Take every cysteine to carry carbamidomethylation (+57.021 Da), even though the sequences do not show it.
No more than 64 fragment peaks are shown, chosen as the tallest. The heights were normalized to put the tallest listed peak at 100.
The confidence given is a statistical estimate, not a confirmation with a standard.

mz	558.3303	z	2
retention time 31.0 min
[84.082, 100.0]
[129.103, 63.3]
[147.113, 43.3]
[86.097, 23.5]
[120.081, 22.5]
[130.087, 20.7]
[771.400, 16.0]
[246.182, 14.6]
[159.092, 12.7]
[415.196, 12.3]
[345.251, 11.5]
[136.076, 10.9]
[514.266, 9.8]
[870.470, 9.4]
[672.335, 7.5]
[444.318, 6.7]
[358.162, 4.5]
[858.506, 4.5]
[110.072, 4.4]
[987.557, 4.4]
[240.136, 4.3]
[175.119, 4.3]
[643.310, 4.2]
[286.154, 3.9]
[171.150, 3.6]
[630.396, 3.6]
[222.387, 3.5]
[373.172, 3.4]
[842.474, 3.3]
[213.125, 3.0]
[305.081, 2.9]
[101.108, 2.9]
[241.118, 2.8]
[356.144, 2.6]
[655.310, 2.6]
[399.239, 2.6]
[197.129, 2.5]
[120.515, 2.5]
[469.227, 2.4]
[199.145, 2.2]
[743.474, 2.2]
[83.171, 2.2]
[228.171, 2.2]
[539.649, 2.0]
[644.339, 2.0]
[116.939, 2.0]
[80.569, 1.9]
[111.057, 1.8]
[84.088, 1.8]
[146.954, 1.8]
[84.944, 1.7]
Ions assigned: 147.11 = y1 +K, 246.18 = y2 +V, 345.25 = y3 +V, 444.32 = y4 +V, 630.40 = y5 +W, 743.47 = y6 +L, 858.51 = y7 +D, 987.56 = y8 +E, 373.17 = b3 +KED, 672.34 = b5 +LW, 771.40 = b6 +V, 870.47 = b7 +V, 129.10 = y1-H2O, 130.09 = y1-NH3, 228.17 = y2-H2O, 240.14 = b2-H2O, 241.12 = b2-NH3, 356.14 = b3-NH3, 469.23 = b4-NH3, 655.31 = b5-NH3, 101.11 = a1, 644.34 = a5, 842.47 = a7, 171.15 = int VV-CO, 199.15 = int VV, 286.15 = int WV, 358.16 = int EDL, 399.24 = int LWV, 415.20 = int DLW, 514.27 = int DLWV, 84.08 = immonium K-NH3, 86.10 = immonium L/I, 159.09 = immonium W
Best match: KEDLWVVVK (99%)
PTMs: none | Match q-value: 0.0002 | Source protein: fumarate reductase (NADH) (SMACR_05782, A0A8S8ZKZ3) | Measured neutral mass: 1114.646 Da

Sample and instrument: Source organism: Sordaria macrospora. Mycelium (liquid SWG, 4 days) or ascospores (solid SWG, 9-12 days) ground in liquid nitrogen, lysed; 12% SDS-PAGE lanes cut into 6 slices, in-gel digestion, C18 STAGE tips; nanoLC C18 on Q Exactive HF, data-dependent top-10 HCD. Conditions of this sample: genotype: wild type; medium: SWG medium. Enzyme used for proteolysis: trypsin. Which instrument and fragmentation? Q Exactive HF and HCD.